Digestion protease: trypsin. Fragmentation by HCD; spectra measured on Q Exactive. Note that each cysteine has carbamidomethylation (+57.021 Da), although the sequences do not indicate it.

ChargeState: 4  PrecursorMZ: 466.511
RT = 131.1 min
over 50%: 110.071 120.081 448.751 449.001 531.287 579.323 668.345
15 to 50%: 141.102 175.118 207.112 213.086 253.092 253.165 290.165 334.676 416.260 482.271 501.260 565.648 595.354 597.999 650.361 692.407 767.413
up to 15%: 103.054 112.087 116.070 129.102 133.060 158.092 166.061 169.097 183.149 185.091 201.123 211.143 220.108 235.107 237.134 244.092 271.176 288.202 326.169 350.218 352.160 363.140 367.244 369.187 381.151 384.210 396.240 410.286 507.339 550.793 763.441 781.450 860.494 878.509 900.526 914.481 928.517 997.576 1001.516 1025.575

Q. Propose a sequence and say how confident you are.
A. APLRPDIVSFVHDQIR
Confidence: 99%
Alternatives: nothing close

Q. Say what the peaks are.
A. [(175.118, "y1"), (288.202, "y2"), (416.260, "y3"), (531.287, "y4"), (668.345, "y5"), (334.676, "y5^2"), (767.413, "y6"), (384.210, "y6^2"), (914.481, "y7"), (1001.516, "y8"), (501.260, "y8^2"), (550.793, "y9^2"), (565.648, "y14^3"), (597.999, "y15^3"), (448.751, "y15^4"), (169.097, "b2"), (650.361, "b6"), (763.441, "b7"), (158.092, "y1-NH3"), (271.176, "y2-NH3"), (141.102, "a2"), (183.149, "internal-PL-CO"), (185.091, "internal-PD-CO"), (207.112, "internal-SF-CO"), (211.143, "internal-PL"), (213.086, "internal-PD"), (235.107, "internal-SF"), (237.134, "internal-VH"), (244.092, "internal-DQ"), (253.092, "internal-HD"), (326.169, "internal-PDI"), (352.160, "internal-VHD"), (367.244, "internal-PLR"), (369.187, "internal-RPD"), (381.151, "internal-HDQ"), (482.271, "internal-LRPD"), (579.323, "internal-PLRPD"), (692.407, "internal-PLRPDI"), (110.071, "imm. H"), (112.087, "imm. R-NH3"), (120.081, "imm. F"), (449.001, "y15^4 M+1")]